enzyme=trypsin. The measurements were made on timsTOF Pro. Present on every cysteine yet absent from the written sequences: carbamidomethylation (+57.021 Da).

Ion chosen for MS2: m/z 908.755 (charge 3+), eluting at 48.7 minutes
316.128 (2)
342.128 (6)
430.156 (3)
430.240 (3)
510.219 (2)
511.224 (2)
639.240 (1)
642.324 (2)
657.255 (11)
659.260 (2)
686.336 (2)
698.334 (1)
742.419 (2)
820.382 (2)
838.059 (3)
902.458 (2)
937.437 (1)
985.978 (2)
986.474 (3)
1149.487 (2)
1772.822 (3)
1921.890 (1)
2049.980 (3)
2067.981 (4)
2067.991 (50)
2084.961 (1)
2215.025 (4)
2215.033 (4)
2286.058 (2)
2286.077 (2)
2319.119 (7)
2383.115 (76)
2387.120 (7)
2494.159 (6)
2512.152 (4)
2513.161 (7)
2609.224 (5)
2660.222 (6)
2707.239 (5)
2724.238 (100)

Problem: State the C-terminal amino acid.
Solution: The residue is lysine (K).

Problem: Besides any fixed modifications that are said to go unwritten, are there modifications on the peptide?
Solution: Yes. To be listed: oxidation on M6.

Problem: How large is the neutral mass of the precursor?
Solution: 2723.243 Da, found by subtracting 1.00728 from the m/z and multiplying the difference by 3.

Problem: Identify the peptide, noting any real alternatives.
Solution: DPEPAM[Oxidation]PPTTTAESPFHCPSKPWK
ID confidence: 99%

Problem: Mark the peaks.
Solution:
m/z 342.13: b3
m/z 430.24: y3
m/z 510.22: b5
m/z 639.24: b6-18
m/z 642.32: y10^2+
m/z 657.26: b6
m/z 742.42: y6
m/z 838.06: y22^3+
m/z 902.46: y7
m/z 937.44: y16^2+
m/z 985.98: y17^2+
m/z 986.47: y17^2+ isotope
m/z 1772.82: y15
m/z 2049.98: y18-18
m/z 2067.99: y18
m/z 2215.03: y19
m/z 2286.08: y20
m/z 2319.12: y21-64
m/z 2383.12: y21
m/z 2494.16: y22-18
m/z 2512.15: y22
m/z 2513.16: y22 isotope
m/z 2609.22: y23
m/z 2724.24: parent